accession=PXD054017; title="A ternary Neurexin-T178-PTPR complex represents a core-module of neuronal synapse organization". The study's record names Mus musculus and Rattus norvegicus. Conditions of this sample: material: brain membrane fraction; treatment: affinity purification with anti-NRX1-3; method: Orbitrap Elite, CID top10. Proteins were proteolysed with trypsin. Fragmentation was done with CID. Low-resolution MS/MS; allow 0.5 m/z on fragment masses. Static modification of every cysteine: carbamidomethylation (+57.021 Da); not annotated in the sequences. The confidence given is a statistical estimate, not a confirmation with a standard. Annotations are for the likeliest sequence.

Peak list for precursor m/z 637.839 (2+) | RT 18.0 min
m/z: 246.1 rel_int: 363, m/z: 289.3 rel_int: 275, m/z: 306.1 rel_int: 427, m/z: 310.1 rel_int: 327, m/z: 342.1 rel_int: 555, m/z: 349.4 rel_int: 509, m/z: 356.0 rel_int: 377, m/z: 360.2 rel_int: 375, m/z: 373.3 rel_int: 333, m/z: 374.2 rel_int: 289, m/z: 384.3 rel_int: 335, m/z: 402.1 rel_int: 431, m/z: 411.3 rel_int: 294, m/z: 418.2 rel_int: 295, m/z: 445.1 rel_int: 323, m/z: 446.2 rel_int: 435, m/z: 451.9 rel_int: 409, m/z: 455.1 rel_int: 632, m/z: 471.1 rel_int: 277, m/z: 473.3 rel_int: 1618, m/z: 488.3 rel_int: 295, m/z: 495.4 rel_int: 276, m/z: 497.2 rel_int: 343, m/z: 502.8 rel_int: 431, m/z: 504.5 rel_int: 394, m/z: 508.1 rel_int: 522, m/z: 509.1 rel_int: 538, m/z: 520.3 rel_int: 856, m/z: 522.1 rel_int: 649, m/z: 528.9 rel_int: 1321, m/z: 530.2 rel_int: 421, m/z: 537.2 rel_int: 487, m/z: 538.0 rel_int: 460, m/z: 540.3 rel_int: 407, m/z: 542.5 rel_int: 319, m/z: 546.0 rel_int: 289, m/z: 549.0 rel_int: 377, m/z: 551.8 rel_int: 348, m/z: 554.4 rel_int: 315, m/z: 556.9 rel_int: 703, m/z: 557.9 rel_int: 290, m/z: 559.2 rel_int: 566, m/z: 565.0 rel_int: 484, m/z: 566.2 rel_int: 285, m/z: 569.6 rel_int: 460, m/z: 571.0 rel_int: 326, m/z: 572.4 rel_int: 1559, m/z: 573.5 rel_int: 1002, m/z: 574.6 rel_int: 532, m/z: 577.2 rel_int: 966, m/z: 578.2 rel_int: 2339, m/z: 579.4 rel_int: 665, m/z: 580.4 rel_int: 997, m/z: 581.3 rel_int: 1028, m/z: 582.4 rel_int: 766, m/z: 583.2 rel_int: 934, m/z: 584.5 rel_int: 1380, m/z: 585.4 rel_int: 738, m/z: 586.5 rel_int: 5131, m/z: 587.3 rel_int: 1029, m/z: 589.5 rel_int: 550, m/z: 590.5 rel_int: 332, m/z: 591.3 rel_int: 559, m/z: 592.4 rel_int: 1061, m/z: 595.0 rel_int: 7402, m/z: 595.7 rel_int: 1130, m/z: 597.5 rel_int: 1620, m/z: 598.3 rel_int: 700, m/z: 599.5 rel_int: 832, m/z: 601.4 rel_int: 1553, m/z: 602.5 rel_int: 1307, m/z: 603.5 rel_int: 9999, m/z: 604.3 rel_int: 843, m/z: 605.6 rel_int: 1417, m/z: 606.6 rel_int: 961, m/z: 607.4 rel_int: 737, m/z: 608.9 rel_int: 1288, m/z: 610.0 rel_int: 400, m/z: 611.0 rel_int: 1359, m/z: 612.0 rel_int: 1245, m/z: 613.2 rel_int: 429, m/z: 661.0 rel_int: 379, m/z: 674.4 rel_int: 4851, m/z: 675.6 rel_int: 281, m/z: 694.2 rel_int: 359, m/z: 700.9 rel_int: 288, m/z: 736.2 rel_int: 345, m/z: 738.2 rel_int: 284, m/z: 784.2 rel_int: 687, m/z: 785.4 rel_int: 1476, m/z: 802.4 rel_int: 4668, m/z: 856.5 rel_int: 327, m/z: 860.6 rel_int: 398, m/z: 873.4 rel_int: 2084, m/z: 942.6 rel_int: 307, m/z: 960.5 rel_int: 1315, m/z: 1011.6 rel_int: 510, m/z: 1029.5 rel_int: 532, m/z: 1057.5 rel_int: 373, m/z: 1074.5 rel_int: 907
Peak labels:
* 674.4 = y7
* 802.4 = y8 or b8
* 873.4 = y9
* 473.3 = b5 or y5
* 572.4 = y12-H2O++
* 601.4 = b6
* 785.4 = b8-NH3 or y8-NH3
* 528.9 = y11-H2O++
* 960.5 = y10
* 587.3 = y6
* 581.3 = y12++
* 583.2 = b6-H2O
* 1074.5 = y11
* 1029.5 = b11
* 402.1 = b4
* 1057.5 = y11-NH3
* 246.1 = y2
* 856.5 = y9-NH3
* 942.6 = y10-H2O
* 675.6 = y7 isotope
What it could be:
  ISNSAQSNGAVVK, probability 0.99
Mods: none | Monoisotopic mass: 1273.6626 Da | Explained intensity: 28% | Stretches of unproven order: A5-Q6, N8-V11, V12-K13